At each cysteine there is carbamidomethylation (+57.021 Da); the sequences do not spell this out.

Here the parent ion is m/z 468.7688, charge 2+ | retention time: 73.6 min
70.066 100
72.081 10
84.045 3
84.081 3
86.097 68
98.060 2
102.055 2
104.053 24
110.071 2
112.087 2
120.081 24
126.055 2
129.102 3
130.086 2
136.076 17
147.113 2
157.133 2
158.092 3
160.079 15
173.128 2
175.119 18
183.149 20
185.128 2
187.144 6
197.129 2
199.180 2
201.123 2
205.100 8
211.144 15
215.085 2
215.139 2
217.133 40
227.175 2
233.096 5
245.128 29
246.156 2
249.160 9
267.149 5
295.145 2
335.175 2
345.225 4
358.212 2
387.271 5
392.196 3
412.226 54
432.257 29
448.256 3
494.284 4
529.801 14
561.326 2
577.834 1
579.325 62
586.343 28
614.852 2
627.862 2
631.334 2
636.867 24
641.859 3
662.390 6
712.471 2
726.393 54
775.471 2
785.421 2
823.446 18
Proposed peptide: LPFFSVAR
Certainty: 99%
Theoretical neutral mass: 935.5229 Da; Error: +0.2 ppm; Intensity explained: 72%; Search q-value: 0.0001; Source protein: Vacuolar protein sorting 26 (GL50803_00100864, A0A644F867); Protein positions: 88-95; Protein's organism: Giardia intestinalis
Ions assigned: 175.119 y1 | 246.156 y2 | 345.225 y3 | 432.257 y4 | 579.325 y5 | 726.393 y6 | 823.446 y7 | 412.226 y7^2 | 211.144 b2 | 358.212 b3 | 158.092 y1-17 | 183.149 a2 | 217.133 int. PF-28 | 245.128 int. PF | 267.149 int. FF-28 | 295.145 int. FF | 392.196 int. PFF | 70.066 imm P | 72.081 imm V | 86.097 imm L/I | 112.087 imm R-17 | 120.081 imm F

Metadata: The sample originates from Giardia lamblia ATCC 50803. Experimental condition: material: trophozoite cells; medium: TYI-S-33; strain: WB-C6; genotype: parental, metronidazole sensitive. Protease used: trypsin. Mass spectrometer: Q Exactive Plus. Fragmentation method: HCD.